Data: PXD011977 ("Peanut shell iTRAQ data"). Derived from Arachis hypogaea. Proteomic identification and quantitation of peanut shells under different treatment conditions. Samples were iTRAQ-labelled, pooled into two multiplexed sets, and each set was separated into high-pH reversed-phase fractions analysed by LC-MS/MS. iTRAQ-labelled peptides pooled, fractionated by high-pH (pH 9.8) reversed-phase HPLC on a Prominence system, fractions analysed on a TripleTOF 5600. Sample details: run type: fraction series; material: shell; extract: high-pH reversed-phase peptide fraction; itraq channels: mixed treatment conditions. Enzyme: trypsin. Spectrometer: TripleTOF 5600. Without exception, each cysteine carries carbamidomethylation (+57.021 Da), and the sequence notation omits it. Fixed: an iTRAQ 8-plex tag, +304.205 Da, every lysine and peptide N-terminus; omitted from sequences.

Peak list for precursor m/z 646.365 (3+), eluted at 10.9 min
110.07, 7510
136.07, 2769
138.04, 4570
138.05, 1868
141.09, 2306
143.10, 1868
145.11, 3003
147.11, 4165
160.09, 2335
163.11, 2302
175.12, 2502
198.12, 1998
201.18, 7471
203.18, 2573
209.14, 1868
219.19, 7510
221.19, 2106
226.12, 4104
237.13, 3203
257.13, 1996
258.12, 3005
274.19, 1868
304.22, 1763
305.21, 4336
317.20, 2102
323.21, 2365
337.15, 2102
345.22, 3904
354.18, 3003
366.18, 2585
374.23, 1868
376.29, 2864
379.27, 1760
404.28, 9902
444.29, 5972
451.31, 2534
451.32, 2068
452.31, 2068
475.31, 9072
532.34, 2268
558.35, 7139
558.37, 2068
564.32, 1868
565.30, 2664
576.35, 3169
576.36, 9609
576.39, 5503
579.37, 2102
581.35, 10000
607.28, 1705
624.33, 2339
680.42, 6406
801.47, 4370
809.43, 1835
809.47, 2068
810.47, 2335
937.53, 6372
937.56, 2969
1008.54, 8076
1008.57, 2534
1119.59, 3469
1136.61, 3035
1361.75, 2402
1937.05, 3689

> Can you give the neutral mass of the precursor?
First m/z − 1.00728, then × 3: 1936.073 Da.

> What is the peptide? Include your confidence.
VATPQQAQEVHVAVR [99%]

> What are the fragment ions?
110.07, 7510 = imm H
136.07, 2769 = ?
138.04, 4570 = ?
138.05, 1868 = ?
141.09, 2306 = ?
143.10, 1868 = ?
145.11, 3003 = ?
147.11, 4165 = ?
160.09, 2335 = ?
163.11, 2302 = ?
175.12, 2502 = y1
198.12, 1998 = int. PQ-CO
201.18, 7471 = ?
203.18, 2573 = ?
209.14, 1868 = ?
219.19, 7510 = ?
221.19, 2106 = ?
226.12, 4104 = int. PQ
237.13, 3203 = ?
257.13, 1996 = ?
258.12, 3005 = ?
274.19, 1868 = y2
304.22, 1763 = ?
305.21, 4336 = ?
317.20, 2102 = ?
323.21, 2365 = ?
337.15, 2102 = ?
345.22, 3904 = y3
354.18, 3003 = int. PQQ
366.18, 2585 = ?
374.23, 1868 = ?
376.29, 2864 = a1
379.27, 1760 = ?
404.28, 9902 = b1
444.29, 5972 = y4
451.31, 2534 = ?
451.32, 2068 = ?
452.31, 2068 = ?
475.31, 9072 = b2
532.34, 2268 = ?
558.35, 7139 = b3-H2O
558.37, 2068 = ?
564.32, 1868 = y5-NH3
565.30, 2664 = ?
576.35, 3169 = ?
576.36, 9609 = b3
576.39, 5503 = ?
579.37, 2102 = ?
581.35, 10000 = y5
607.28, 1705 = ?
624.33, 2339 = y11-NH3^2
680.42, 6406 = y6
801.47, 4370 = b5
809.43, 1835 = ?
809.47, 2068 = y7
810.47, 2335 = ?
937.53, 6372 = y8
937.56, 2969 = ?
1008.54, 8076 = ?
1008.57, 2534 = y9
1119.59, 3469 = y10-NH3
1136.61, 3035 = y10
1361.75, 2402 = y12
1937.05, 3689 = ?

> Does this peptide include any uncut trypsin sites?
No.

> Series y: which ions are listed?
y1, y2, y3, y4, y5, y6, y7, y8, y9, y10 and y12.

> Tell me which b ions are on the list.
b1, b2, b3 and b5.

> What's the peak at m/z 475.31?
For m/z 475.31, the assignment is b2: the first 2 residues (VA), charge 1+.